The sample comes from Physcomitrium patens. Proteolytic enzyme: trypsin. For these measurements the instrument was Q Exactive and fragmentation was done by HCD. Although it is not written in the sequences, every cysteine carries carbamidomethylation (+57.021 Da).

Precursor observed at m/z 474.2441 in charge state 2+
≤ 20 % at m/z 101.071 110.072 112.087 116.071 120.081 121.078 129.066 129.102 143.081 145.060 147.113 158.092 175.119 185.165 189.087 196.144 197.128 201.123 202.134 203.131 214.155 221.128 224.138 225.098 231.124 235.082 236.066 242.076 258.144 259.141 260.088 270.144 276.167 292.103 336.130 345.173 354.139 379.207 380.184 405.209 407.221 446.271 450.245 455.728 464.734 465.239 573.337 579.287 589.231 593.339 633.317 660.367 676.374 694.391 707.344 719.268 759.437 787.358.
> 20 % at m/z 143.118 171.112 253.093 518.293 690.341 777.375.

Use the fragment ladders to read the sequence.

The precursor m/z of 474.2441 at charge 2+ translates to a neutral mass of 946.474 Da.

y ions read from the C-terminal end; the starting point is water plus a proton (19.018):
y1 175.119: +156.101 = R
y2 276.167: +101.048 = T
y3 405.209: +129.042 = E
y4 518.293: +113.084 = L/I
y5 633.317: +115.024 = D
y6 690.341: +57.024 = G
y7 777.375: +87.034 = S
Step from the final y ion to the whole peptide (MH+): 170.11 = maybe A + V, or G + L/I; order not shown

b ladder, read from the N-terminal end, beginning with a proton (1.007):
b2 171.112: +170.105 = maybe A + V, or G + L/I; order not shown
b3 258.144: +87.032 = S

Combined: <gap 170.105>SGDLETR. These steps give only the mass of each gap. Each L may be isoleucine.

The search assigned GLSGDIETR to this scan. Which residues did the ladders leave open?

- GL: calculated 170.106, observed 170.105
Whole peptide: calculated 946.472 Da, measured 946.474.

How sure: high
Annotation: 112.087 (immonium R-NH3) | 143.118 (a2) | 145.060 (int(SG)) | 158.092 (y1-NH3) | 171.112 (b2) | 175.119 (y1) | 201.123 (int(LS)) | 242.076 (int(SGD-H2O)) | 258.144 (b3) | 259.141 (y2-NH3) | 260.088 (int(SGD)) | 276.167 (y2) | 380.184 (y7-H2O^2) | 405.209 (y3) | 465.239 (p-H2O^2) | 518.293 (y4) | 633.317 (y5) | 690.341 (y6) | 777.375 (y7)